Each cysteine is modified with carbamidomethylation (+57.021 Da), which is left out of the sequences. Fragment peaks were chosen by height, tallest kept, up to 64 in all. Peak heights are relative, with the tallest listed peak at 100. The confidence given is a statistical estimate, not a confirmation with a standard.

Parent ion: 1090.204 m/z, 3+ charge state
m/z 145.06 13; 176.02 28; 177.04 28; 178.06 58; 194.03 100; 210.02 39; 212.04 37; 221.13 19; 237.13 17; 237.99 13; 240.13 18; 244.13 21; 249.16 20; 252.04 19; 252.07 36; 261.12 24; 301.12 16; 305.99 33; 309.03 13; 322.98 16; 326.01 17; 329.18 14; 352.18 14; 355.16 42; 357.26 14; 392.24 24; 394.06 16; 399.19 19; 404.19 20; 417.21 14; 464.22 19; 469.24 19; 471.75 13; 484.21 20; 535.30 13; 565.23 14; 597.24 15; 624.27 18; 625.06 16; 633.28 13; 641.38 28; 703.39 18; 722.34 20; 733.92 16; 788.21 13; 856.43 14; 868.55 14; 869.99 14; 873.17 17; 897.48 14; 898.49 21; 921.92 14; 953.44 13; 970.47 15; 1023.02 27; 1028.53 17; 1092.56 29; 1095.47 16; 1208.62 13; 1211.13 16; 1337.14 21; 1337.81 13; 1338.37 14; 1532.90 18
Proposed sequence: none found
Neutral mass: 3267.590 Da

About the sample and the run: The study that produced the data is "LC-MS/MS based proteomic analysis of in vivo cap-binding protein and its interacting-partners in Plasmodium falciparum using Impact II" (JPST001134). The origin of the sample is Plasmodium falciparum 3D7. Experimental condition: strain: 3D7. Enzymatic digestion was performed using trypsin. Instrument = impact II.